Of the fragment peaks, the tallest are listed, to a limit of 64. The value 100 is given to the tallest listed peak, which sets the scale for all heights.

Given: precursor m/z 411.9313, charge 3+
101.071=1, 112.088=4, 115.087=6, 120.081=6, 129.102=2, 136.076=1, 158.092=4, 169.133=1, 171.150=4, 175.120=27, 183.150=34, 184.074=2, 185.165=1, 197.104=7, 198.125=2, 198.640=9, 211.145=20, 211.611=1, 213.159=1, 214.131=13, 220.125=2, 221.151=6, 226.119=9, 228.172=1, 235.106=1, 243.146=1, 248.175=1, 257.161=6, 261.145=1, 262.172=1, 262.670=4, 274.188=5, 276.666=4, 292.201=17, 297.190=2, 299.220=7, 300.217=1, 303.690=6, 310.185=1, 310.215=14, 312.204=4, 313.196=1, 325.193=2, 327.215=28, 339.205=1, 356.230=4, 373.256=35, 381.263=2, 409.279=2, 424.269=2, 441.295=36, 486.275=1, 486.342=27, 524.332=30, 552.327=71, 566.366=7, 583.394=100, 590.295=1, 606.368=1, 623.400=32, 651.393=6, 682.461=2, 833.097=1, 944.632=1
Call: GRLPQVPIVVR
Probability correct: 99%
Modified residues: none; Elemental formula: C56H100N18O13; Calculated mass: 1232.7717 Da; Precursor mass error: +0.3 ppm; Intensity explained: 82%; Bonds covered: 9 of 10; Species: Neurospora crassa; Order not shown by the fragments: G1-R2
Marked peaks: 101.07 (immonium Q) | 112.09 (immonium R-NH3) | 158.09 (y1-NH3+) | 175.12 (y1+) | 183.15 (int. LP-CO) | 185.17 (int. IV-CO) | 197.10 (b2-NH3+) | 198.13 (int. PQ-CO) | 211.15 (int. LP) | 213.16 (int. IV) | 214.13 (b2+) | 226.12 (int. PQ) | 257.16 (y2-NH3+) | 274.19 (y2+) | 276.67 (b5++) | 292.20 (y5++) | 299.22 (a3+) | 310.19 (b3-NH3+) | 310.22 (int. VPI) | 327.22 (b3+) | 339.21 (int. LPQ) | 356.23 (y3-NH3+) | 373.26 (y3+) | 409.28 (int. VPIV) | 424.27 (b4+) | 486.34 (y4+) | 524.33 (a5+) | 552.33 (b5+) | 566.37 (y5-NH3+) | 583.39 (y5+) | 623.40 (a6+) | 651.39 (b6+) | 682.46 (y6+)

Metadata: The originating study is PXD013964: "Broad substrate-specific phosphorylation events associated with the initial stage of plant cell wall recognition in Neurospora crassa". The sample was taken from Neurospora crassa. Conditions of this sample: strain: FGSC 2489; genotype: wild type; medium: Vogel's salts, pre-grown on 2% sucrose; treatment: D-xylose; dose: 2 mM; time: 2 minute. Protease for the digest: trypsin. Instrument of acquisition: Q Exactive.